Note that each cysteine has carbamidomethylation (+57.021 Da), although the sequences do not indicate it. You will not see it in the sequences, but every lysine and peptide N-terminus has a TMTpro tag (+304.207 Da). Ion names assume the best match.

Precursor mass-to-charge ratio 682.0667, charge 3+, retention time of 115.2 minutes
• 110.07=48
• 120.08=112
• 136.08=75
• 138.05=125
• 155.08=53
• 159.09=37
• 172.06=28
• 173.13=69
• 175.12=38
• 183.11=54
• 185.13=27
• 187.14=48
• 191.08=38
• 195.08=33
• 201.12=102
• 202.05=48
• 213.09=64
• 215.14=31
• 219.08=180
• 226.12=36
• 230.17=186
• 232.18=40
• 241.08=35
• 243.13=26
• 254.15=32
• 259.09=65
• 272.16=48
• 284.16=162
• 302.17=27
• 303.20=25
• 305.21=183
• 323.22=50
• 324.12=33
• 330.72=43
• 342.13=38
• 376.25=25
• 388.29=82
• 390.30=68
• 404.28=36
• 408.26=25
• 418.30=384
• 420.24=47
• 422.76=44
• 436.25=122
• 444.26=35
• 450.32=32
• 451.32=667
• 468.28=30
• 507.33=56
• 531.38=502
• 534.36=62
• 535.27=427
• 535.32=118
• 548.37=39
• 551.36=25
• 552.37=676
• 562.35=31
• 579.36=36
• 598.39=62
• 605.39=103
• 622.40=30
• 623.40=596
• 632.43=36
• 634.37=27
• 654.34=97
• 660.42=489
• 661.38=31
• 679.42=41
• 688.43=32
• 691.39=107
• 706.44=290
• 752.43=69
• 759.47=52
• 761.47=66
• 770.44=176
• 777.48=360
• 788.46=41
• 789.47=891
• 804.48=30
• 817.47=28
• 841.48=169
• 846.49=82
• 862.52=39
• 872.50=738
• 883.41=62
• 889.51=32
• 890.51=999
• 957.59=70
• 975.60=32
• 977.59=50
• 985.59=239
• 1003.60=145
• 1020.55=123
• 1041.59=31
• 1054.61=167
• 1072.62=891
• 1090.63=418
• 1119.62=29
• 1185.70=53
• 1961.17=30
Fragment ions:
451.32: y1 +K
552.37: y2 +T
623.40: y3 +A
770.44: y4 +M[Oxidation]
841.48: y5 +A
1041.59: y7 +SI
418.30: b1 +L
531.38: b2 +I
660.42: b3 +E
789.47: b4 +E
890.51: b5 +T
1003.60: b6 +I
1090.63: b7 +S
534.36: y2-H2O
605.39: y3-H2O
303.20: y3-H2O 2+
706.44: y4-CH4SO
752.43: y4-H2O
777.48: y5-CH4SO
977.59: y7-CH4SO
872.50: b5-H2O
985.59: b6-H2O
1072.62: b7-H2O
1185.70: b8-H2O
390.30: a1
632.43: a3
761.47: a4
862.52: a5
975.60: a6
173.13: int IS-CO
183.11: int IS-H2O
185.13: int IA
187.14: int TI-CO
191.08: int AM[Oxidation]-CO
201.12: int IS
215.14: int TI
219.08: int AM[Oxidation]
241.08: int EE-H2O
243.13: int IE
254.15: int SIA-H2O
259.09: int EE
272.16: int SIA
284.16: int TIS-H2O
302.17: int TIS
305.21: cleaved tag
Likeliest peptide: LIEETISIAM[Oxidation]ATK (very strong)
Precursor error: -0.0 ppm; Share of listed intensity explained: 75%; Bonds covered: 12 of 12; Source protein: Golgi SNAP receptor complex member 1 (Gosr1, O88630); Residues: 176-188; Organism: Mus musculus; Stretches of unproven order: none

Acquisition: Sample source (organism): Mus musculus. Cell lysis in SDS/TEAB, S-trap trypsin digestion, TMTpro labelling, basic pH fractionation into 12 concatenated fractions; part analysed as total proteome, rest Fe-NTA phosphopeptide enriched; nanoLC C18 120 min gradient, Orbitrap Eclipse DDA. Sample details: material: chondrocytes; extract: total protein (unenriched); fraction: 11. Protease for the digest: trypsin.